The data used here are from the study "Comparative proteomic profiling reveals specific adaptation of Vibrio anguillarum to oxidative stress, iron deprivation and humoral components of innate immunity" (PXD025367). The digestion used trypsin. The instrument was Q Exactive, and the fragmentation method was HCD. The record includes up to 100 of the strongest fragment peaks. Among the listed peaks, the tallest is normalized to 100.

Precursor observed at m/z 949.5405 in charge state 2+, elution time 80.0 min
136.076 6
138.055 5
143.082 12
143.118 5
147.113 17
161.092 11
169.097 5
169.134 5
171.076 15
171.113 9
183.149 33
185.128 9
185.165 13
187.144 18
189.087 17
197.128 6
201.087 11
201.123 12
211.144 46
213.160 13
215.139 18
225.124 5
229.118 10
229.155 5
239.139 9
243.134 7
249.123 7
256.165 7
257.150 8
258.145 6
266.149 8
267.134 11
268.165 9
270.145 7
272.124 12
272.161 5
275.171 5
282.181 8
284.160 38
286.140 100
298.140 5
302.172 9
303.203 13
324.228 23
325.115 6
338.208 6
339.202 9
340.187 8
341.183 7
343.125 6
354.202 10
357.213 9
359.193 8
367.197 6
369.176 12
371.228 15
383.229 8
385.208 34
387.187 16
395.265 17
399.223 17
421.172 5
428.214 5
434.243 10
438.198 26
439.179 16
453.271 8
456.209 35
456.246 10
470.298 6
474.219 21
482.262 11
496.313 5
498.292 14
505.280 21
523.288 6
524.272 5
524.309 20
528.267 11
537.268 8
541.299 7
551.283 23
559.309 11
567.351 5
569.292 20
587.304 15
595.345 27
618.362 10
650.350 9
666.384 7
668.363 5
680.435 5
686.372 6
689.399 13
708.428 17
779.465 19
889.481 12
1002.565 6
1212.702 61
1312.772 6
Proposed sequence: STLGDLVPLIAEALAMGVK (confidence 99%)
Modified residues: none
Molecular formula: C85H148N20O26S
Theoretical neutral mass: 1897.0594 Da
Precursor mass error: +3.7 ppm
Bonds covered: 14 of 18
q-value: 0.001
Order not fixed by the main ion series: S1-T2, P8-L9, A11-E12, G17-V18
Interpreted peaks: 147.113 [y1+], 161.092 [a2+], 171.076 [b2-H2O+], 189.087 [b2+], 229.155 [y2-NH3+], 256.165 [int(ALA)], 272.124 [int(AEA)], 272.161 [int(TLG)], 284.160 [b3-H2O+], 286.140 [int(LGD)], 302.172 [b3+], 303.203 [y3+], 324.228 [int(PLI)], 341.183 [b4-H2O+], 359.193 [b4+], 385.208 [int(GDLV)], 387.187 [int(TLGD)], 395.265 [int(PLIA)], 399.223 [int(LGDL)], 434.243 [y4+], 456.209 [b5-H2O+], 474.219 [b5+], 505.280 [y5+], 524.309 [int(PLIAE)], 559.309 [a6+], 569.292 [b6-H2O+], 587.304 [b6+], 595.345 [int(PLIAEA)], 618.362 [y6+], 668.363 [b7-H2O+], 686.372 [b7+], 689.399 [y7+], 889.481 [y9+], 1002.565 [y10+], 1212.702 [y12+]